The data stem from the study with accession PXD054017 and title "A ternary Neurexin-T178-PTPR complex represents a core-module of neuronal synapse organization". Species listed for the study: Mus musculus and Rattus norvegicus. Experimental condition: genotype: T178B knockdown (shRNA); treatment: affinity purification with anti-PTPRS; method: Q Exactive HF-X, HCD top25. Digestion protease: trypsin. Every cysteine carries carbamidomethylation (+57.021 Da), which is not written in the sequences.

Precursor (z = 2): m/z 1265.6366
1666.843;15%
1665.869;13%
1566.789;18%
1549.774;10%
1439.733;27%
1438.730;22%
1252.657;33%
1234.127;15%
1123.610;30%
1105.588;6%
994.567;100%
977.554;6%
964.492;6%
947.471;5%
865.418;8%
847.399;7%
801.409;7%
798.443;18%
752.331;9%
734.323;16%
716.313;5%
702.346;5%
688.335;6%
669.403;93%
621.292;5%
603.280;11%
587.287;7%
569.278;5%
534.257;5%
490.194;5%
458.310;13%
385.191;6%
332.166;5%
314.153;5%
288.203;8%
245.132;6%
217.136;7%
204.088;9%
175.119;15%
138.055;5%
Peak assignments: y1 at 175.12, y2 at 288.20, y4 at 458.31, y6 at 669.40, y7 at 798.44, y9 at 994.57, y10 at 1123.61, y11 at 1252.66, y12 at 1438.73, y13 at 1566.79, y14 at 1665.87, b2 at 245.13, b3 at 332.17, b7 at 752.33, b8 at 865.42, b9 at 964.49, y9-NH3 at 977.55, y10-H2O at 1105.59, y13-NH3 at 1549.77, b3-H2O at 314.15, b4-H2O at 385.19, b6-H2O at 587.29, b7-CH4SO at 688.34, b7-H2O at 734.32, b8-H2O at 847.40, a2 at 217.14, y12 isotope at 1439.73
Proposed peptides:
1) MLSATTM(+15.99)IVQWEEPVEPNGLIR [0.99]
Error: -0.8 ppm | Matched intensity: 84% | Backbone bonds with an ion: 14 of 21 | Measured neutral mass: 2529.259 Da | Residues the ladder does not order: M1-L2, A4-M7, P14-V15, P17-N18, G19-L20